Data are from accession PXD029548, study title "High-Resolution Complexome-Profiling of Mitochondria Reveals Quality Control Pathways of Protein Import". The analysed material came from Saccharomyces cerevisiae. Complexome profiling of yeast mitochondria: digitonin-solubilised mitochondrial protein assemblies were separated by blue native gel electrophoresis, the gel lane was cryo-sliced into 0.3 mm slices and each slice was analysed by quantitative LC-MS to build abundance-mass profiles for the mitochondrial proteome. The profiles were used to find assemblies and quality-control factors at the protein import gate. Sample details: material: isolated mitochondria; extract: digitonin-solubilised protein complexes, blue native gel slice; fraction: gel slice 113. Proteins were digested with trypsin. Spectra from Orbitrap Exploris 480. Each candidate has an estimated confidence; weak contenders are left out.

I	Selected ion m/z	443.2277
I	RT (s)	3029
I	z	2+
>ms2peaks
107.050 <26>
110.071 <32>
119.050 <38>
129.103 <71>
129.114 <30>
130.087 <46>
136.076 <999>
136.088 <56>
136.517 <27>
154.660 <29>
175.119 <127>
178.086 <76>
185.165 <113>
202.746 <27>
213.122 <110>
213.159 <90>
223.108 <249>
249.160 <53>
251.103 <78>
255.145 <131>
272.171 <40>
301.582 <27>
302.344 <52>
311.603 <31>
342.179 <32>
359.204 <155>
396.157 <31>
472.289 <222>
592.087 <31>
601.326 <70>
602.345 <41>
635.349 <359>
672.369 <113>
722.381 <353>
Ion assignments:
129.114 Imm-R
136.076 Imm-Y
175.119 y1
223.108 a2
251.103 b2
255.145 y2-NH3
272.171 y2
342.179 y3-NH3
359.204 y3
396.157 b3-H2O
472.289 y4
635.349 y5
722.381 y6
Matches:
1) YSYLSPR [very high, 99%]
Mods: none; Theoretical neutral mass: 884.4392 Da; Precursor error: +1.8 ppm; Matched intensity: 71%; Cleavages seen: 6 of 6; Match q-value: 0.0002